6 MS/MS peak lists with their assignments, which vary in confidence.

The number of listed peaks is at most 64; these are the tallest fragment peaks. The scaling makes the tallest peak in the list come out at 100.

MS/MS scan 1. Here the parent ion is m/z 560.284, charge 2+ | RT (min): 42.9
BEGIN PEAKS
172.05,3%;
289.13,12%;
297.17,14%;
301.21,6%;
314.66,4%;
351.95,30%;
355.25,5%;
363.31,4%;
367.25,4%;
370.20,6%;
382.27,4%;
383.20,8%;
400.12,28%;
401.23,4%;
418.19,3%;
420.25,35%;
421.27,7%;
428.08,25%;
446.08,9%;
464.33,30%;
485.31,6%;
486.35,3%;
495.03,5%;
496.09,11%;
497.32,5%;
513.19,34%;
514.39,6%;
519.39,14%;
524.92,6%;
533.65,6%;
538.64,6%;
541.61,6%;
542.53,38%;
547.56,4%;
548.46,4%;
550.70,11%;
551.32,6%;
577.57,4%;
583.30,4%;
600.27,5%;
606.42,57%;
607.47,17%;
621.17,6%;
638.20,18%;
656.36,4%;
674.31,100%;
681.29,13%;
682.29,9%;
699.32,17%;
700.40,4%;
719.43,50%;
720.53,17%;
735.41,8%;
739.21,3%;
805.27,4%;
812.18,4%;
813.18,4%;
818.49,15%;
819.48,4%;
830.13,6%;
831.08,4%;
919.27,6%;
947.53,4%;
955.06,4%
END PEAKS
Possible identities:
#1 GNEVISVMNR as its M+1 isotope	highly likely
Explained peaks:
y2 +NR 289.13
y3 +M 420.25
y4 +V 519.39
y5 +S 606.42
y6 +I 719.43
y7 +V 818.49
y8 +E 947.53
b2 +GN 172.05
b3 +E 301.21
b4 +V 400.12
b5 +I 513.19
b6 +S 600.27
b7 +V 699.32
b4-H2O 382.27
b4-NH3 383.20
b6-NH3 583.30
b7-H2O 681.29
a5 485.31
precursor-H2O²⁺ 550.70
b4 isotope 401.23
y3 isotope 421.27
b5 isotope 514.39
y5 isotope 607.47
b7 isotope 700.40
y6 isotope 720.53
y7 isotope 819.48

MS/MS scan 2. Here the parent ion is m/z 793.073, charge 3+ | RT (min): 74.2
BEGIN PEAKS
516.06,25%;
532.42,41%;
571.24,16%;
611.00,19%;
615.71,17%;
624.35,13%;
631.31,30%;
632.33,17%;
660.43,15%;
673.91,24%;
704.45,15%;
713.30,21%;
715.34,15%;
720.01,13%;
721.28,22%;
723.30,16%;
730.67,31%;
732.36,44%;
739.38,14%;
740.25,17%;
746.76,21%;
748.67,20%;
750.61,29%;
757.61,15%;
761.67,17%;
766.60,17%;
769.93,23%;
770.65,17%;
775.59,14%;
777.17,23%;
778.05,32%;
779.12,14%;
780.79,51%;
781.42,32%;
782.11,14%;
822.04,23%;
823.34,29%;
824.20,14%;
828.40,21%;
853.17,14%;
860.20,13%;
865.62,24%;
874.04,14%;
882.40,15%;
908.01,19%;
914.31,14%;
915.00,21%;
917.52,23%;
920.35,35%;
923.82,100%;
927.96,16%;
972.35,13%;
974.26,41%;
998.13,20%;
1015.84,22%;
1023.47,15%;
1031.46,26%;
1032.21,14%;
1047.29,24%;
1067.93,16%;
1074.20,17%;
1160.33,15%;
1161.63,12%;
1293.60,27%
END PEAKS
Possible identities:
#1 IVGAPMHDLLLWNNATVTTC[+71.0371]H	about even
Explained peaks:
y4 532.42
y5 +V 631.31
y6 +T 732.36
y8 +NA 917.52
y9 +N 1031.46
b13²⁺ 730.67
b16²⁺ +NAT 874.04
b17²⁺ +V 923.82
b18²⁺ +T 974.26

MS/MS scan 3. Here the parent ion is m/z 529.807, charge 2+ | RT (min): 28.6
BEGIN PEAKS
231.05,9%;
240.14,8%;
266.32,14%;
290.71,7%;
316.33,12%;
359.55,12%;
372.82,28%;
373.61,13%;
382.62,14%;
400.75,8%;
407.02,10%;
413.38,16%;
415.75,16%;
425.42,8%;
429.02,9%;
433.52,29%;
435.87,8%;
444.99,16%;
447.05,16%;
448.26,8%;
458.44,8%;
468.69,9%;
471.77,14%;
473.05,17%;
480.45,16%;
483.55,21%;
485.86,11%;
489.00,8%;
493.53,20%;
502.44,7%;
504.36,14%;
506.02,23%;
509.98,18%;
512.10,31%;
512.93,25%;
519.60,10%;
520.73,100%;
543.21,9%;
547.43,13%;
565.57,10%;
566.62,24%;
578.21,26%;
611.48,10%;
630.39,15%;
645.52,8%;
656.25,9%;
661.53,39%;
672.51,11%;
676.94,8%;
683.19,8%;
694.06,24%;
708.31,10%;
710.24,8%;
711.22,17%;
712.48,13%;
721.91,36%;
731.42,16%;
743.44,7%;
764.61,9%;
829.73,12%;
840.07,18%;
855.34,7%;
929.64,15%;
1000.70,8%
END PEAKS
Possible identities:
#1 GQRAVISNGR as its M+1 isotope	about even
Explained peaks:
y6 645.52
y9 +QRA 1000.70
b4 413.38
b7 +VIS 712.48
precursor-H2O²⁺ 520.73

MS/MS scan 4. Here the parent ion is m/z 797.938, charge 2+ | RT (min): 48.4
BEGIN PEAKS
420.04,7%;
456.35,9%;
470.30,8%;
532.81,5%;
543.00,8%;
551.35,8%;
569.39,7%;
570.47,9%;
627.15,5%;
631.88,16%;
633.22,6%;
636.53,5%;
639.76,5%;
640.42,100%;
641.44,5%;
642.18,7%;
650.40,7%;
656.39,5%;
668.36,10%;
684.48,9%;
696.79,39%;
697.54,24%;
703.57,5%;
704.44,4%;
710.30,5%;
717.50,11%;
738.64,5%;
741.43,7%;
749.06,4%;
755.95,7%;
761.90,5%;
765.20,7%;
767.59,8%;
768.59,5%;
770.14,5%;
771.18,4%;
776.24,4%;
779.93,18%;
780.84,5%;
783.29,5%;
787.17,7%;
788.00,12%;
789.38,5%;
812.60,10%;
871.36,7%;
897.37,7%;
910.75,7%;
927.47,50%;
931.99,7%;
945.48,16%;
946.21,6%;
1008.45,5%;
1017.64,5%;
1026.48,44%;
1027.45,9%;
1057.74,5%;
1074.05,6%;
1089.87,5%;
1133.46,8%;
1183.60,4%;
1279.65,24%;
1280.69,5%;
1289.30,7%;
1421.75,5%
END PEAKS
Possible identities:
#1 TTLPGVVN[+0.9840]GANNPAIR	almost certain
Explained peaks:
y4 456.35
y5 +N 570.47
y6 +N 684.48
y8 +GA 812.60
y9 +N[+0.9840] 927.47
y10 +V 1026.48
y13 +PGV 1279.65
y14²⁺ +L 696.79
b5 470.30
b6 +V 569.39
b7 +V 668.36
b6-H2O 551.35
b7-H2O 650.40
y13²⁺ or a7 640.42
y10 isotope 1027.45
y13 isotope 1280.69

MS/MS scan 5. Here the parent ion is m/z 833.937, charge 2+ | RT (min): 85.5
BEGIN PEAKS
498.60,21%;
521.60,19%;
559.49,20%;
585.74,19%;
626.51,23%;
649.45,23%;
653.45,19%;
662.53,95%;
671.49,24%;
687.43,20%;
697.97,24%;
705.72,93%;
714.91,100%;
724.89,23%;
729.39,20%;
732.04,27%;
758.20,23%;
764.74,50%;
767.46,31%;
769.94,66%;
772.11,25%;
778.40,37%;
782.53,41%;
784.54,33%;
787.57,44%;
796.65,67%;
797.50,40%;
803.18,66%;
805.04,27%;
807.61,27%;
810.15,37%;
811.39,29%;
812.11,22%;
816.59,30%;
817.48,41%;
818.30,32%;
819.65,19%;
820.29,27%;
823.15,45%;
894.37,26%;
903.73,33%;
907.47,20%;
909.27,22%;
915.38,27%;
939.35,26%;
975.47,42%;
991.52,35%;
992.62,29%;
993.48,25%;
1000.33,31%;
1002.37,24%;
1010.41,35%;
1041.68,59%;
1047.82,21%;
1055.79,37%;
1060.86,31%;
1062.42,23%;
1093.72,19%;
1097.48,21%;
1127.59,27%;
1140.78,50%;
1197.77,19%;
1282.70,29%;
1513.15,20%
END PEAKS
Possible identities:
#1 C[+71.0371]PLLKPWALTFSYG	highly likely
Explained peaks:
y6 687.43
y7 +A 758.20
y9 +PW 1041.68
y11 +LK 1282.70
b5 626.51
b9 1093.72
b11²⁺ +TF 671.49
b12²⁺ +S 714.91
b13²⁺ +Y 796.65

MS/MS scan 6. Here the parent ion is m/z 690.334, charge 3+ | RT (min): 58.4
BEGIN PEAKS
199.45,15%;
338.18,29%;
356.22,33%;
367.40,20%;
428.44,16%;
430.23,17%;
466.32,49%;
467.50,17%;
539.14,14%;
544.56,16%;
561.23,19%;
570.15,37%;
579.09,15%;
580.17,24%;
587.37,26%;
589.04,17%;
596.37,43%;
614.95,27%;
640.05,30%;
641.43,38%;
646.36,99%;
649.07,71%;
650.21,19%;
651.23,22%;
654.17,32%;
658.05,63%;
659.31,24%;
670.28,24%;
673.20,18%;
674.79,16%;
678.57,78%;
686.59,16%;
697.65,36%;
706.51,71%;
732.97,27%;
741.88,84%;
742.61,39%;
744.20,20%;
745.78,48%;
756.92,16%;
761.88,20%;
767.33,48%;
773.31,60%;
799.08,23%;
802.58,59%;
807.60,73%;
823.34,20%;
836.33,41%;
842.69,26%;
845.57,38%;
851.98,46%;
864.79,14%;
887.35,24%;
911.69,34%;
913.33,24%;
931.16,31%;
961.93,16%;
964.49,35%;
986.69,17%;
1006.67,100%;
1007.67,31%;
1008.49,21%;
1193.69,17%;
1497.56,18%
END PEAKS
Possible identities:
#1 IDNLMADGTC[+71.0371]QDAAIVGYK	highly likely
Explained peaks:
y3 +GYK 367.40
y5 +IV 579.09
y8 +DAA 836.33
y9 +Q 964.49
y12²⁺ +GTC[+71.0371] 649.07
y13²⁺ +D 706.51
y14²⁺ +A 741.88
y15²⁺ +M 807.60
b5 587.37
b6 +A 658.05
b7 +D 773.31
b12²⁺ 674.79
b14²⁺ +AA 745.78
b15²⁺ +I 802.58
b16²⁺ +V 851.98
b18²⁺ +GY 961.93
y14-H2O²⁺ 732.97
b9-H2O 913.33
y4 or b9²⁺ 466.32
y10²⁺ or b5-NH3 570.15

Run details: Organism(s): Homo sapiens. Peptides were generated by digestion with trypsin. Spectra from LTQ Orbitrap, fragmentation method CID. Fragment tolerance: 0.5 m/z.